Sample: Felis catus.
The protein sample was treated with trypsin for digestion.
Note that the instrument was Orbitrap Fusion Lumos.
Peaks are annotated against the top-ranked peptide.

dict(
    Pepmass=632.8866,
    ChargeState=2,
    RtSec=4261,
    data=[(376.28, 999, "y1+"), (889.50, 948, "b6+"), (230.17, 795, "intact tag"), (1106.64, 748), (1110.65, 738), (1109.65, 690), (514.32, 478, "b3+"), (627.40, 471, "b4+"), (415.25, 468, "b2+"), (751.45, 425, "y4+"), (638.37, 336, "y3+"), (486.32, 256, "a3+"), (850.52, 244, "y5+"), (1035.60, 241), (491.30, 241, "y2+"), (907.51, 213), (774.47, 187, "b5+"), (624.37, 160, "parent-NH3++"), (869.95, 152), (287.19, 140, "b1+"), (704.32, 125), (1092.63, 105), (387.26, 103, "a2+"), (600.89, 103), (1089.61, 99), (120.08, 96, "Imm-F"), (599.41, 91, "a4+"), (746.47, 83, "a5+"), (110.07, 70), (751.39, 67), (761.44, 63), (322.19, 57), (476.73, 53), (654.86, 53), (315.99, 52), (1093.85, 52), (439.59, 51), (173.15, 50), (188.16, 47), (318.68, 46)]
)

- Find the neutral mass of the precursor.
  1263.759 Da, from (m/z − 1.00728) × 2.

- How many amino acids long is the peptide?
  The peptide has 7 residues.

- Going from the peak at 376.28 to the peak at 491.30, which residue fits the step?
  Gap: 115.02 | Match: aspartate (D) | Residue mass: 115.03

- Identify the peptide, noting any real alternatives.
  (tmt)-GQVLFDK(tmt) (very high)

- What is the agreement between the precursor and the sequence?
  Since the calculated m/z is 632.8869, the error works out to -0.5 ppm.

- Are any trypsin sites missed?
  Missed cleavages: none.

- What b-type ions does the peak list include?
  b1, b2, b3, b4, b5 and b6.